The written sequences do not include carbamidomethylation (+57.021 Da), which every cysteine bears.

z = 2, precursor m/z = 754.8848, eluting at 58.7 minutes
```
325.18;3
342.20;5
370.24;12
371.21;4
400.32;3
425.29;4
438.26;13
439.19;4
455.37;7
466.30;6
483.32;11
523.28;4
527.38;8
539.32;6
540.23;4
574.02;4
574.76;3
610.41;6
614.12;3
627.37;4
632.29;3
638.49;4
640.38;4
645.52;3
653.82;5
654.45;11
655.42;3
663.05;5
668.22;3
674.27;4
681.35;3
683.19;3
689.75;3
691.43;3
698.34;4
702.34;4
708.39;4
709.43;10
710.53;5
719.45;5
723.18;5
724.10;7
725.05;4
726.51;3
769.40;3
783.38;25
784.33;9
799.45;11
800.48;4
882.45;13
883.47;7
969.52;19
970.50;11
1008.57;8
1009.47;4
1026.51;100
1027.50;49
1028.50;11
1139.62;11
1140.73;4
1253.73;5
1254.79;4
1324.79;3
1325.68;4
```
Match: IAANIGSVEDSYAAK [confident, 99%]
Mods: none
Chemical formula: C65H105N17O24
Calculated monoisotopic mass: 1507.7518 Da
Precursor error: +2.1 ppm
Matched intensity: 68%
Protein match: Phosphoenolpyruvate-protein phosphotransferase (ptsI, Q600I5)
Residues: 273-287
Protein's organism: Mesomycoplasma hyopneumoniae
Neutral mass: 1507.755 Da
Termini: one end was not made by the enzyme
Peak annotations:
mz,ion
539.32,y5
654.45,y6
783.38,y7
882.45,y8
969.52,y9
1026.51,y10
1139.62,y11
1253.73,y12
1324.79,y13
370.24,b4
483.32,b5
627.37,b7
726.51,b8
1008.57,y10-18
466.30,b5-17
523.28,b6-17
610.41,b7-17
708.39,b8-18
709.43,b8-17
342.20,a4
455.37,a5
371.21,b4 iso1
655.42,y6 iso1
710.53,b8-17 iso1
784.33,y7 iso1
883.47,y8 iso1
1027.50,y10 iso1
1140.73,y11 iso1
1254.79,y12 iso1

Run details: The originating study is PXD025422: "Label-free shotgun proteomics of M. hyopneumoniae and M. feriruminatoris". Species listed for the study: Mesomycoplasma hyopneumoniae 232 and Mycoplasma feriruminatoris. Sample conditions: strain: 232; material: cells; medium: Hayflick medium without glucose with 0.5% sodium pyruvate; time: 48 h growth. The protein sample was treated with trypsin for digestion. Acquisition details: instrument LTQ Orbitrap Velos, fragmentation CID. Fragments were measured at unit resolution, so match them within 0.5 m/z.